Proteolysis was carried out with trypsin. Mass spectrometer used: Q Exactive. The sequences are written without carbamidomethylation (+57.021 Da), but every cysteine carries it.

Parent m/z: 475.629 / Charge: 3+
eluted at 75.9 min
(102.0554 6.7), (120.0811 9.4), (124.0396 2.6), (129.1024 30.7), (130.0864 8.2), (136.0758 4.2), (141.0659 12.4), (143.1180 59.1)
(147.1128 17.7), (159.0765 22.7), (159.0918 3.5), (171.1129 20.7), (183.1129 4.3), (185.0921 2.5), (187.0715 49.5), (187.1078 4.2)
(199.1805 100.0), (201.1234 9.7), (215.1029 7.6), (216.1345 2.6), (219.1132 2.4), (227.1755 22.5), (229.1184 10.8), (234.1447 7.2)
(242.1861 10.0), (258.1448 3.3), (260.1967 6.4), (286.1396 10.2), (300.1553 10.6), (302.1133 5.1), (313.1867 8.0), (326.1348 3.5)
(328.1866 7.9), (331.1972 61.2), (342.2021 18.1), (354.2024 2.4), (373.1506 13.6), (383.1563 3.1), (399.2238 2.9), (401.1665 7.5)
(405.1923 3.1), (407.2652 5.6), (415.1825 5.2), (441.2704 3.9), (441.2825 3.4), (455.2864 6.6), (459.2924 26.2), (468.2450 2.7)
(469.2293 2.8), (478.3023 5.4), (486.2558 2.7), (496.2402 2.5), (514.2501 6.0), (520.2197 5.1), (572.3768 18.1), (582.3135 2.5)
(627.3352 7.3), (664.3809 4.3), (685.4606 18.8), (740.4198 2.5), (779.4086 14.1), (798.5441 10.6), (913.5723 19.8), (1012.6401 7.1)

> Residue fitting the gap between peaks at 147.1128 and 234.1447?
Delta = 87.0319; match: serine (S) (residue mass 87.0320).

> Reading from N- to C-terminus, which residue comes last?
Lysine (K)

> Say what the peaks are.
147.1128 = y1, 234.1447 = y2, 331.1972 = y3, 459.2924 = y4, 572.3768 = y5, 685.4606 = y6, 798.5441 = y7, 913.5723 = y8, 1012.6401 = y9, 227.1755 = b2, 627.3352 = b6, 740.4198 = b7, 129.1024 = y1-H2O, 130.0864 = y1-NH3, 216.1345 = y2-H2O, 313.1867 = y3-H2O, 441.2825 = y4-H2O, 199.1805 = a2, 143.1180 = internal LG-CO, 159.0765 = internal GE-CO, 171.1129 = internal LG, 185.0921 = internal PS, 187.0715 = internal GE, 187.1078 = internal VD-CO, 201.1234 = internal EV-CO, 215.1029 = internal VD, 229.1184 = internal EV, 242.1861 = internal IK, 286.1396 = internal GEV, 300.1553 = internal LGE, 328.1866 = internal VDL, 342.2021 = internal DLL, 399.2238 = internal LGEV, 401.1665 = internal GEVD, 441.2704 = internal VDLL, 455.2864 = internal DLLI, 102.0554 = immonium E

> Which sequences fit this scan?
LLGEVDLLIKPSK - secure

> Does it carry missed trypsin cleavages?
Missed cleavages: none.

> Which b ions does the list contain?
b2, b6 and b7.